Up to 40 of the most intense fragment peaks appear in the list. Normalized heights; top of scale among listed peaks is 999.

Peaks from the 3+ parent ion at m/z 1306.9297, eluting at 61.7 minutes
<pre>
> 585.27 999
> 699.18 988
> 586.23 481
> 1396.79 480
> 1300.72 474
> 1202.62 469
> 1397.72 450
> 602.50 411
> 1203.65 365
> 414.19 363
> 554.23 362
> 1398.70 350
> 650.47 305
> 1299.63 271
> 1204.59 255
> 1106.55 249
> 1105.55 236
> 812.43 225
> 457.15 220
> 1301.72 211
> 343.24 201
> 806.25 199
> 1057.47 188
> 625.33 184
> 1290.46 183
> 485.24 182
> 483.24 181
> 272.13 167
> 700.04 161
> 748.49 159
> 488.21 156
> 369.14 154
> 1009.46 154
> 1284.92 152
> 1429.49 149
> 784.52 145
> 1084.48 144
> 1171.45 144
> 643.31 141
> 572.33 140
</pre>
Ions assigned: y4 = 488.21; y5 = 585.27; y6 = 748.49; y9 = 1105.55; y10 = 1202.62; y11 = 1299.63; y11²⁺ = 650.47; y12 = 1396.79; y12²⁺ = 699.18; b3 = 272.13; b4 = 343.24; b5 = 414.19; b6 = 485.24; b7 = 572.33; b8 = 643.31; b7-H2O = 554.23; b8-H2O = 625.33; b16-H2O²⁺ = 784.52; b9 or y14²⁺ = 806.25; parent-H2O³⁺ = 1300.72; y5 isotope = 586.23; y10 isotope = 1203.65; y12 isotope = 1397.72
Candidate: AAEAAASAYYNPGNPHNVYM(ox)PTSQPPPPPYYPPEDK isolated at M+1
Match confidence: moderate, 75%
Lower-ranked matches: AAEAAASAYYN(deam)PGNPHNVYM(ox)PTSQPPPPPYYPPEDK [very low, 5%]

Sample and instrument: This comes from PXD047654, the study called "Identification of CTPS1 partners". Taxonomy: Homo sapiens. Sample conditions: strain: HEK293T; material: cells; extract: GFP-Trap immunoprecipitate, on-bead tryptic digest. Digestion enzyme: trypsin. MS/MS on Orbitrap Fusion, fragmentation by HCD. The fragment scans are low resolution (about ±0.5 m/z).